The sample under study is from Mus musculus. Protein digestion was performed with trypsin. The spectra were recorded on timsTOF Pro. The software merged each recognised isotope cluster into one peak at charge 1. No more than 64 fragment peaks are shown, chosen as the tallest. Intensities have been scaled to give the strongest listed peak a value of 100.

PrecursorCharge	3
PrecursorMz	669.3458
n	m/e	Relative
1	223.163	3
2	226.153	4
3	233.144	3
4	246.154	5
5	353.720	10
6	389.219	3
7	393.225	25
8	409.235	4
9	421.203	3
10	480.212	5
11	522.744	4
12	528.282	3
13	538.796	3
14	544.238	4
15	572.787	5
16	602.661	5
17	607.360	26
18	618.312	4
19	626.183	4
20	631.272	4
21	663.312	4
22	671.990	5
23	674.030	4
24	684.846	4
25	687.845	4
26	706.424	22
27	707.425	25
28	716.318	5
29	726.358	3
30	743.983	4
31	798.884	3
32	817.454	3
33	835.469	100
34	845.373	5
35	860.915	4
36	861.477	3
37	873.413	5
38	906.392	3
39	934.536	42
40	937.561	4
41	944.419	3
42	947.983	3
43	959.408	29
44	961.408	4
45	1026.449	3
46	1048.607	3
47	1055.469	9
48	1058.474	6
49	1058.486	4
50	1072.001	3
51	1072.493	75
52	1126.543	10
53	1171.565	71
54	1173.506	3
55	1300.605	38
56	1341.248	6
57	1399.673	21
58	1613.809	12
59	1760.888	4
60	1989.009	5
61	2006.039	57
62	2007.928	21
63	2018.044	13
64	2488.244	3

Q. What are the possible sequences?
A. KPYPDDENLVEVK(hib)FAR
Estimated confidence: 0.90

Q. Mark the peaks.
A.
246.15: y2
393.23: y3
607.36: y4
706.42: y5
353.72: y5^2
835.47: y6
934.54: y7
226.15: b2
389.22: b3
716.32: b6
845.37: b7
959.41: b8
480.21: b8^2
1072.49: b9
1171.57: b10
1300.61: b11
1399.67: b12
1613.81: b13
1760.89: b14
817.45: y6-18
409.24: y6-18^2
1055.47: b9-17
798.88: b13-17^2

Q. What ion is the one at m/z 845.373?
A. The peak at m/z 845.373 is assigned to b7, which represents the first 7 residues (KPYPDDE), charge 1+.